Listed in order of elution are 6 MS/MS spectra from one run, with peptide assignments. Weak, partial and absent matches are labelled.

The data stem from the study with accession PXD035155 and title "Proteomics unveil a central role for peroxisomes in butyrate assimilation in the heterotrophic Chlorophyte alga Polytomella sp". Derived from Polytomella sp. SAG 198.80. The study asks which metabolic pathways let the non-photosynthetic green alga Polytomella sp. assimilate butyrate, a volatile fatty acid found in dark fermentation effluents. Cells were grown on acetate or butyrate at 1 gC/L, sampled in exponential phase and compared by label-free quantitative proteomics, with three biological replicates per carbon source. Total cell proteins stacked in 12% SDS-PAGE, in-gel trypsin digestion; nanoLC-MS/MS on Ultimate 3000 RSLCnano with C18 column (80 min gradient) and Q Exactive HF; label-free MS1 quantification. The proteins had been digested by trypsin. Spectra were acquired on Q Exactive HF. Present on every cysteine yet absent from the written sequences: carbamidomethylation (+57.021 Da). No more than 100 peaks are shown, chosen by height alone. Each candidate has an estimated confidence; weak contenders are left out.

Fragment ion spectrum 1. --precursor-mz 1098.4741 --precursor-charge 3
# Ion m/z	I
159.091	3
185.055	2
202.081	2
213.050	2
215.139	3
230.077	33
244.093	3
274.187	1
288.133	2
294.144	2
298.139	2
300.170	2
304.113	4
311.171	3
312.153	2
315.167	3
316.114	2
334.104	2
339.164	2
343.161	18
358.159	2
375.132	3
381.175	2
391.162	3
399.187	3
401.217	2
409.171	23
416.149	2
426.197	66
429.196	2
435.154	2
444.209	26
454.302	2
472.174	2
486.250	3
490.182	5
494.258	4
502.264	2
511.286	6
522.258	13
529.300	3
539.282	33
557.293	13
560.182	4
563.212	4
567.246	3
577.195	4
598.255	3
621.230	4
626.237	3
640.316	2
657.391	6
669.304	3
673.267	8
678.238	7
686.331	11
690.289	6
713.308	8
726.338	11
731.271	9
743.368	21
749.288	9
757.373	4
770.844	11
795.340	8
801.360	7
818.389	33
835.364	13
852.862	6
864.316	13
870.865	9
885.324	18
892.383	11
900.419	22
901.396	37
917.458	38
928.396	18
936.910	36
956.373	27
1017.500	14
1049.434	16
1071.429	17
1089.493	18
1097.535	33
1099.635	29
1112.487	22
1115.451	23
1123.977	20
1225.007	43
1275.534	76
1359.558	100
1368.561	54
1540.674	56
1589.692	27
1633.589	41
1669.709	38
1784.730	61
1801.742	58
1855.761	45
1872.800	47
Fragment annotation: y_24-H2O++ 1359.558 | y_23++ 1275.534 | b_4-H2O+ 426.197 | y_16-NH3+ 1784.730 | y_24++ 1368.561 | y_17+ 1872.800 | y_17-NH3+ 1855.761 | y_22++ 1225.007 | y_8+ 917.458 | y_16++ 901.396 | y_17++ 936.910 | b_5-H2O+ 539.282 | b_2+ 230.077 | y_7+ 818.389 | y_14+ 1589.692 | b_4+ 444.209 | y_20-NH3++ 1115.451 | y_8-NH3+ 900.419 | b_6+ 743.368 | y_20++ 1123.977 | b_3+ 343.161 | y_17-NH3++ 928.396 | y_10+ 1089.493 | y_19-H2O++ 1049.434 | b_5+ 557.293 | b_6-NH3+ 726.338 | y_16-H2O++ 892.383 | y_14++ 795.340 | y_6-NH3+ 673.267 | y_7-NH3+ 801.360 | y_6+ 690.289 | y_15++ 852.862 | y_5-NH3+ 560.182 | int(TSD) 304.113 | imm W 159.091 | a_5+ 529.300 | int(PDNDR) 598.255 | y_2-H2O+ 244.093 | a_3+ 315.167 | int(LT) 215.139 | int(DMQ) 375.132 | int(LED) 358.159 | int(TSDM) 435.154 | int(LEDA) 429.196 | int(WT) 288.133 | int(LW) 300.170 | y_3-NH3+ 316.114 | int(TLW) 401.217 | b_2-NH3+ 213.050 | a_2+ 202.081 | int(TLWT) 502.264 | int(SDM) 334.104
Best candidate: DNLTLWTSDMQDAPDNDRDGDVKLEDAEN picked at isotope +1, 99%
Elemental formula: C134H206N38O57S; Explained intensity: 65%

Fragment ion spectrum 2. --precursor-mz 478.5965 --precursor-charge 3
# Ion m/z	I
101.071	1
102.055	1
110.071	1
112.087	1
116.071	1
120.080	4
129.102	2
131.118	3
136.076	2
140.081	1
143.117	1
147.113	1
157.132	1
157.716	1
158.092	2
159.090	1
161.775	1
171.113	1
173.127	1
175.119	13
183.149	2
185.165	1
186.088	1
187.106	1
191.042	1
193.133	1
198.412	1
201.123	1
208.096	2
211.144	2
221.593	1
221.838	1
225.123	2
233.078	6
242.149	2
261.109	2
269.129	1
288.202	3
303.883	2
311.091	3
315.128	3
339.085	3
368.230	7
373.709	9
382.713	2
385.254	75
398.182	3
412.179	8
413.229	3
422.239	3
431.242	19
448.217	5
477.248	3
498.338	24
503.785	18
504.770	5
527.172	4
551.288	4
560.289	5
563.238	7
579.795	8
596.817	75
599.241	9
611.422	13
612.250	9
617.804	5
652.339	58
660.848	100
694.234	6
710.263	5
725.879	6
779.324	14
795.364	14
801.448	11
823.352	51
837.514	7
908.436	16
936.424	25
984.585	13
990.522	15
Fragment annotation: y_11++ 660.848 | y_10++ 596.817 | y_3+ 385.254 | y_11-NH3++ 652.339 | b_7+ 823.352 | y_4+ 498.338 | a_7+ 795.364 | y_8+ 984.585 | y_5+ 611.422 | y_1+ 175.119 | y_3-NH3+ 368.230 | y_7+ 837.514 | imm F 120.080 | y_2+ 288.202 | int(LP-CO) 183.149 | b_2+ 242.149 | b_2-NH3+ 225.123 | int(LP) 211.144 | y_1-NH3+ 158.092 | int(QG) 186.088 | y_3++ 193.133 | imm E 102.055 | imm R-NH3 112.087 | imm Q 101.071
Best candidate: IQGEFPEILPIR, carrying a sodium ion in place of a proton (+21.982 Da) at an undetermined site, 90%

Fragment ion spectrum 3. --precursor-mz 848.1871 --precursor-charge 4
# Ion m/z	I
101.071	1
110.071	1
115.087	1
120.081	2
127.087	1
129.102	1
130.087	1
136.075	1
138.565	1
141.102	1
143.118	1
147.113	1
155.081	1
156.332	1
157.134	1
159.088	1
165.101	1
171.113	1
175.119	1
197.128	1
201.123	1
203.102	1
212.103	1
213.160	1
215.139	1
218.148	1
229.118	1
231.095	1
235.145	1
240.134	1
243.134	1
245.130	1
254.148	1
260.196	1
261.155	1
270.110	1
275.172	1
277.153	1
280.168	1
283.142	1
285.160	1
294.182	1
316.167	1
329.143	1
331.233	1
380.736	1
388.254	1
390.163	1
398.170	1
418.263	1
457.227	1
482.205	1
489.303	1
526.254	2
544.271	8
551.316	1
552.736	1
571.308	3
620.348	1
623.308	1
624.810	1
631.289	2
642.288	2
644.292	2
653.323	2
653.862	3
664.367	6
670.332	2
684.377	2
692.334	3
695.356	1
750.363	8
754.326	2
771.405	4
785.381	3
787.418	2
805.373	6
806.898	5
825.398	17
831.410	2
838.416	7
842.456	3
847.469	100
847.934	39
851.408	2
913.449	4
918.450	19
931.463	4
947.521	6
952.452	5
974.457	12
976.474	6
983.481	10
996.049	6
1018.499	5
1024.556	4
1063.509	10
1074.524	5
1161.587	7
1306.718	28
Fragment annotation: y_12+ 1306.718 | b_8+ 918.450 | b_7+ 805.373 | y_12++ 653.862 | imm F 120.081 | imm Y 136.075 | y_5+ 489.303 | y_1-H2O+ 129.102 | y_4+ 418.263 | y_2+ 260.196 | y_1+ 147.113 | int(PEY) 390.163 | y_4-NH3++ 201.123 | imm H 110.071 | y_1-NH3+ 130.087 | a_2+ 203.102 | b_3-H2O+ 270.110 | b_2+ 231.095
Best candidate: TEGKPEYIFYDGPPFATGLPHYGHILAGTLK, 60% or something unlisted, 40%

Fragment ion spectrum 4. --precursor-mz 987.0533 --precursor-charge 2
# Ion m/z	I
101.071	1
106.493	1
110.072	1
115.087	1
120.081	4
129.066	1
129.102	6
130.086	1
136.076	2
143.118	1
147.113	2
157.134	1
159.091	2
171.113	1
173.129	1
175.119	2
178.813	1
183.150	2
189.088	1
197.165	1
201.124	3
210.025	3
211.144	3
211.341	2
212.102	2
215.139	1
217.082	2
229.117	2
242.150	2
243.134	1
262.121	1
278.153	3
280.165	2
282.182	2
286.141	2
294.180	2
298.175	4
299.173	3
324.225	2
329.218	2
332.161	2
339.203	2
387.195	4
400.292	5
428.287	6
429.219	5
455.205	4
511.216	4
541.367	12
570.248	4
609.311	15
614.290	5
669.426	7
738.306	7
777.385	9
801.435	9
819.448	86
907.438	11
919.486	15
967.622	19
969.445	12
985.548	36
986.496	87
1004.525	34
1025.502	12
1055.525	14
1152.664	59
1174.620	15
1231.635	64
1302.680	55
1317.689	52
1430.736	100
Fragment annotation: y_15+ 1430.736 | y_7+ 819.448 | y_12+ 1231.635 | b_13+ 1152.664 | y_13+ 1302.680 | y_9+ 1004.525 | y_11+ 1174.620 | y_5+ 609.311 | b_5+ 541.367 | y_7-H2O+ 801.435 | b_7+ 669.426 | b_4+ 428.287 | y_1-H2O+ 129.102 | a_4+ 400.292 | int(PLS) 298.175 | int(VT) 201.124 | b_2-NH3+ 211.144 | y_2+ 278.153 | int(IGQ) 299.173 | int(QPL) 339.203 | y_1+ 147.113 | int(PLS-H2O) 280.165 | int(LSM) 332.161 | int(LGA) 242.150 | b_3+ 329.218 | int(VT-CO) 173.129 | int(LG) 171.113 | y_1-NH3+ 130.086 | int(LG-CO) 143.118 | int(GA) 129.066 | imm Q 101.071
Best candidate: KVTVLGAAGGIGQPLSMLMK picked at isotope +2, 90%
Elemental formula: C87H155N23O24S2; Explained intensity: 60%

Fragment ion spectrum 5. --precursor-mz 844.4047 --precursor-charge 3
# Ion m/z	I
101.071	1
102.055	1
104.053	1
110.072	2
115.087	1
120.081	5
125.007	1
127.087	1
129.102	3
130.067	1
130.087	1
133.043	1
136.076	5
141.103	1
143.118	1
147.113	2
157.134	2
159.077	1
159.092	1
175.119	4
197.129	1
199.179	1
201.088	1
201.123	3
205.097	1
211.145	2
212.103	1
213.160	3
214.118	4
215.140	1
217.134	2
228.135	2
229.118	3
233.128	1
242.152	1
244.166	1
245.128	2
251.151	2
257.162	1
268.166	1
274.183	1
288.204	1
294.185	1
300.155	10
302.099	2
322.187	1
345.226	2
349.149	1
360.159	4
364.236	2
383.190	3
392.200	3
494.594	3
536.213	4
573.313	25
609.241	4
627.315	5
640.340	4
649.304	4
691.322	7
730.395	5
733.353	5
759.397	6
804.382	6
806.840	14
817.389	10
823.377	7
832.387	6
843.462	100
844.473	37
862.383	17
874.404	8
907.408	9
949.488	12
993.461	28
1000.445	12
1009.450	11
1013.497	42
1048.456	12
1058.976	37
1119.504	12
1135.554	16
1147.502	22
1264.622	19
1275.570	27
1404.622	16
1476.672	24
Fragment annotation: y_18++ 1058.976 | y_17++ 993.461 | y_11+ 1275.570 | y_12+ 1404.622 | y_14++ 806.840 | b_20-H2O++ 1119.504 | b_18-H2O++ 1048.456 | y_9+ 1009.450 | b_3+ 300.155 | b_14-H2O++ 817.389 | b_15-H2O++ 874.404 | imm F 120.081 | int(DIM) 360.159 | y_1+ 175.119 | int(IMF) 392.200 | a_2+ 157.134 | y_3+ 345.226 | imm H 110.072 | int(ILH) 364.236 | int(LHA) 322.187 | y_2+ 274.183 | y_2-NH3+ 257.162 | imm E 102.055 | imm C(cam) 133.043 | imm M 104.053
Best candidate: ALDIMFILHAEHEMNCSTAAVR picked at isotope +2, 55% or something unlisted, 45%

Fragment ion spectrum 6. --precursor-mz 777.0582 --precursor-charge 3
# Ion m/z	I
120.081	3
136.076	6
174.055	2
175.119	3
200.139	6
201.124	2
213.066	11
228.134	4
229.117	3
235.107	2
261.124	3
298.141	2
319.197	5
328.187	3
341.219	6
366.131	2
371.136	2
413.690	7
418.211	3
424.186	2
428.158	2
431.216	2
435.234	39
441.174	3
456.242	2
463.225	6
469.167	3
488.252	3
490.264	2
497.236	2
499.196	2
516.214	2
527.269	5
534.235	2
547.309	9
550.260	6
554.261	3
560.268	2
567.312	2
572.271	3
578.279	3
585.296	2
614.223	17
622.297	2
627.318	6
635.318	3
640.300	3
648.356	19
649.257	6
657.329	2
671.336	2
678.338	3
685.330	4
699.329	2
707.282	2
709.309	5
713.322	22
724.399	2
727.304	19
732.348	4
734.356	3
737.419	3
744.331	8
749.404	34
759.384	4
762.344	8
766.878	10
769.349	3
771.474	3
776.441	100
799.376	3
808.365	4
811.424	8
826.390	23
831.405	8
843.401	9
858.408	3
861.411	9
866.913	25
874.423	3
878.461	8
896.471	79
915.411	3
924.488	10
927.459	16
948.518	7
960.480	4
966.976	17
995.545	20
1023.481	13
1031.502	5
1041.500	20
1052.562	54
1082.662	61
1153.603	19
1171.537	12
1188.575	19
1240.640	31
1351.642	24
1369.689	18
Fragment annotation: y_8+ 896.471 | y_10+ 1052.562 | y_7+ 749.404 | y_12+ 1240.640 | y_9+ 995.545 | y_11+ 1153.603 | y_6+ 648.356 | y_13+ 1369.689 | b_9-H2O+ 843.401 | y_5+ 547.309 | b_9+ 861.411 | b_8+ 762.344 | b_8-H2O+ 744.331 | y_8-H2O+ 878.461 | b_7+ 649.257 | y_2-H2O+ 200.139 | y_3+ 319.197 | b_10+ 960.480 | imm F 120.081 | int(DIV) 328.187 | b_6+ 534.235 | int(TTLD) 431.216 | b_6-H2O+ 516.214 | y_2-NH3+ 201.124
Best candidate: W(kyn)GSAGADIVVESTGVFTTLDTAK, 85% or something unlisted, 15%
Elemental formula: C102H161N25O37; Explained intensity: 35%